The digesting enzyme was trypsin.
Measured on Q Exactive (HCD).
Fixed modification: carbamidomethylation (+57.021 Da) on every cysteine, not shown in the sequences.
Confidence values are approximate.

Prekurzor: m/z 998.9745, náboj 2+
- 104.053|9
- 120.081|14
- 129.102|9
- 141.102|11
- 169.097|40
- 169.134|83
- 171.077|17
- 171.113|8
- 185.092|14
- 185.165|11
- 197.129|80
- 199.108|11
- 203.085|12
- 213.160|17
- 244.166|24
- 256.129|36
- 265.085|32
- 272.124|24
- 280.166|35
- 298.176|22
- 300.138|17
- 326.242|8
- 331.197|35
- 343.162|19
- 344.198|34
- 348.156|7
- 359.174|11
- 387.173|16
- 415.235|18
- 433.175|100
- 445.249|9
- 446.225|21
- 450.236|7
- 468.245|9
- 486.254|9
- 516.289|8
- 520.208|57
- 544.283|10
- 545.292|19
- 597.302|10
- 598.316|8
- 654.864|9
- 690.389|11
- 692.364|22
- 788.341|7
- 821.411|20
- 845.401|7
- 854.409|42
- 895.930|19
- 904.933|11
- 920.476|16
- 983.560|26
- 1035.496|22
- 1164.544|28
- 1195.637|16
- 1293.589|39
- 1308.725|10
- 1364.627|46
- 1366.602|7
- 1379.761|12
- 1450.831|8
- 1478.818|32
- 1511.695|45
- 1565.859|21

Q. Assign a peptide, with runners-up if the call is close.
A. TSTPVFAEEDVEFVDSPK 0.99

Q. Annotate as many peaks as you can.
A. 244.166 [y2 +PK] | 331.197 [y3 +S] | 446.225 [y4 +D] | 545.292 [y5 +V] | 692.364 [y6 +F] | 821.411 [y7 +E] | 920.476 [y8 +V] | 1035.496 [y9 +D] | 1164.544 [y10 +E] | 1293.589 [y11 +E] | 1364.627 [y12 +A] | 1511.695 [y13 +F] | 854.409 [y15++ +PV] | 904.933 [y16++ +T] | 486.254 [b5] | 129.102 [y1-H2O] | 845.401 [y15-H2O++] | 895.930 [y16-H2O++] | 171.077 [b2-H2O] | 272.124 [b3-H2O] | 468.245 [b5-H2O] | 280.166 [TPV-H2O internal] | 298.176 [TPV internal] | 344.198 [PVF internal] | 348.156 [FAE internal] | 415.235 [PVFA internal] | 445.249 [TPVF internal] | 120.081 [F immonium]

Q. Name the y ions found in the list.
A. y2, y3, y4, y5, y6, y7, y8, y9, y10, y11, y12, y13, y15 and y16.

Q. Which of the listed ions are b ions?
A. b5.